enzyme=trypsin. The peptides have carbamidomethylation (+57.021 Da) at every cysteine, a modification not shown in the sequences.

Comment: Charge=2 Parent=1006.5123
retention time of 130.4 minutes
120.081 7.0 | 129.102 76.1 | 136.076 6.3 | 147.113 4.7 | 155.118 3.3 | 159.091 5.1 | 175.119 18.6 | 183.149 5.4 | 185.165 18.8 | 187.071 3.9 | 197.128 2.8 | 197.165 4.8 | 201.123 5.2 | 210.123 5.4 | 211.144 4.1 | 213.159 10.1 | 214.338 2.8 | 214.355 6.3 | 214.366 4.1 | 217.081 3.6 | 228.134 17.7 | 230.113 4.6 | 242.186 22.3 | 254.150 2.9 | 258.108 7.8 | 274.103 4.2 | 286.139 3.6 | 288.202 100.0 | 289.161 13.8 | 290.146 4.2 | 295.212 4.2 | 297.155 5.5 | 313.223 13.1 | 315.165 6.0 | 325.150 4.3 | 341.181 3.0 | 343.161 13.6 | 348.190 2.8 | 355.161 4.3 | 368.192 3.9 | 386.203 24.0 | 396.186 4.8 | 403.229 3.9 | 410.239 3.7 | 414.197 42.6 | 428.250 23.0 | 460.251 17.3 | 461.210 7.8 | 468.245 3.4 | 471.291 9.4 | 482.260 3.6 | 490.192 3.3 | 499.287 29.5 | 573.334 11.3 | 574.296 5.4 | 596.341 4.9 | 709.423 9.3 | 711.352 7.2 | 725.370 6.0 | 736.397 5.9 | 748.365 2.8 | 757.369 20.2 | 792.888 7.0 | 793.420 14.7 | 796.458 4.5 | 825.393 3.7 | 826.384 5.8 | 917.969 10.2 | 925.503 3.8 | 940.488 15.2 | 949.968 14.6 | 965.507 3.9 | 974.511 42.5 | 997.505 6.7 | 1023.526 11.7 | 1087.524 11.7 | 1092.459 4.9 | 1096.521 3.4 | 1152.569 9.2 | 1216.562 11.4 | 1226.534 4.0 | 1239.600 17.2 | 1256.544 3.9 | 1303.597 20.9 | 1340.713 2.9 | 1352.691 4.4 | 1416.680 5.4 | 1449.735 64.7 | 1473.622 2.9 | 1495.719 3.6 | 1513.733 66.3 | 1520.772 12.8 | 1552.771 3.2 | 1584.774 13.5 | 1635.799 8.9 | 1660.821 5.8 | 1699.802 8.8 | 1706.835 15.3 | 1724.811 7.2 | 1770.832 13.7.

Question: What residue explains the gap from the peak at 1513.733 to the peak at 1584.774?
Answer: gap=71.041; residue=alanine (A); residue mass=71.037

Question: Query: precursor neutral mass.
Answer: Neutral mass = 2 × (m/z − 1.00728) = 2011.010 Da.

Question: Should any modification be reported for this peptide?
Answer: Yes; oxidation on M10.

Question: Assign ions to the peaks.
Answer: {"Imm-F": 120.08, "Imm-Y": 136.08, "y1": 175.12, "int PL-CO": 183.15, "int AD": 187.07, "int LS": 201.12, "int PL": 211.14, "int SE": 217.08, "b2": 242.19, "int ADA": 258.11, "int IGD": 286.14, "y2": 288.20, "b3-H2O": 295.21, "b3": 313.22, "int KAD": 315.17, "int ADAP": 355.16, "y3-NH3": 386.20, "y3": 403.23, "b4-H2O": 410.24, "b4": 428.25, "y4": 460.25, "a5": 471.29, "b5-NH3": 482.26, "b5": 499.29, "y5": 573.33, "b6": 596.34, "b7": 709.42, "y13-CH4SO^2+": 725.37, "y6": 736.40, "y13-H2O^2+": 748.37, "y13^2+": 757.37, "y14^2+": 792.89, "y7": 793.42, "b8": 796.46, "y17-CH4SO^2+": 917.97, "b9": 925.50, "y8": 940.49, "y17^2+": 949.97, "p-CH4SO^2+": 974.51, "p-H2O^2+": 997.51, "y9-CH4SO": 1023.53, "y9": 1087.52, "y10-CH4SO": 1152.57, "y10": 1216.56, "y11-CH4SO": 1239.60, "y11": 1303.60, "y12-CH4SO": 1352.69, "y12": 1416.68, "y13-CH4SO": 1449.74, "y13-H2O": 1495.72, "y13": 1513.73, "y14-CH4SO": 1520.77, "b14": 1552.77, "y14": 1584.77, "y15-CH4SO": 1635.80, "b16-CH4SO": 1660.82, "y15": 1699.80, "y16-CH4SO": 1706.84, "b16": 1724.81, "y16": 1770.83}

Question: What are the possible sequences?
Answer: IKADAPLSEM[Oxidation]FGYIGDLR
Confidence in the match: confident, 99%

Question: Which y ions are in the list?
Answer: y1, y2, y3, y4, y5, y6, y7, y8, y9, y10, y11, y12, y13, y14, y15, y16 and y17.

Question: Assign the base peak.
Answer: The ion y2 gives the peak at m/z 288.202; it corresponds to the last 2 residues (LR), charge 1+.

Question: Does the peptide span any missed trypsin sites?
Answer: 1 in total, after K2.